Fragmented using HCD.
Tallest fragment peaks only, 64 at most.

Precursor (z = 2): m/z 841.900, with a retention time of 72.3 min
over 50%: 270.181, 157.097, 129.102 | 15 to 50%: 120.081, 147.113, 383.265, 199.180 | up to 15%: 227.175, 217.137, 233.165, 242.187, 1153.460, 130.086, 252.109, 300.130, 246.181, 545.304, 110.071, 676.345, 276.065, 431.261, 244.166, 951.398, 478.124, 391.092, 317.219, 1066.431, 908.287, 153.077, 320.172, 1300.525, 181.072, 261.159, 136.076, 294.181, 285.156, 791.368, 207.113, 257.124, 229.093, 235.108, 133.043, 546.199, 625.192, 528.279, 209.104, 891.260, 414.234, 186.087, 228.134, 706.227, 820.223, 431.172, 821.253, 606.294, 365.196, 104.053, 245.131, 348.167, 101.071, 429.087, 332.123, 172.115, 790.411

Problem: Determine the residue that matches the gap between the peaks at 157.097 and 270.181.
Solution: The gap comes to 113.084. The residue that fits is leucine or isoleucine (L/I), residue mass 113.084.

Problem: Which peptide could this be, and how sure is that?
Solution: (carb)-LIIFSDC(cam)DMNNAVK
Match confidence: confident, 99%
Alternative assignments: none in contention

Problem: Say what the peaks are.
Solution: M immonium 104.053 | F immonium 120.081 | a1 129.102 | y1-NH3 130.086 | C(cam) immonium 133.043 | y1 147.113 | b1 157.097 | int(NA) 186.087 | int(II-CO) 199.180 | int(FS-CO) 207.113 | int(II) 227.175 | int(NN) 229.093 | int(IF-CO) 233.165 | int(FS) 235.108 | a2 242.187 | y2 246.181 | int(IF) 261.159 | b2 270.181 | int(DC(cam)) 276.065 | int(NAV) 285.156 | int(NNA) 300.130 | y3 317.219 | b3 383.265 | int(DC(cam)D) 391.092 | y4-NH3 414.234 | int(MNNA) 431.172 | y4 431.261 | int(SDC(cam)D) 478.124 | y5-NH3 528.279 | y5 545.304 | y6 676.345 | y7 791.368 | y8 951.398 | y9 1066.431 | y10 1153.460 | y11 1300.525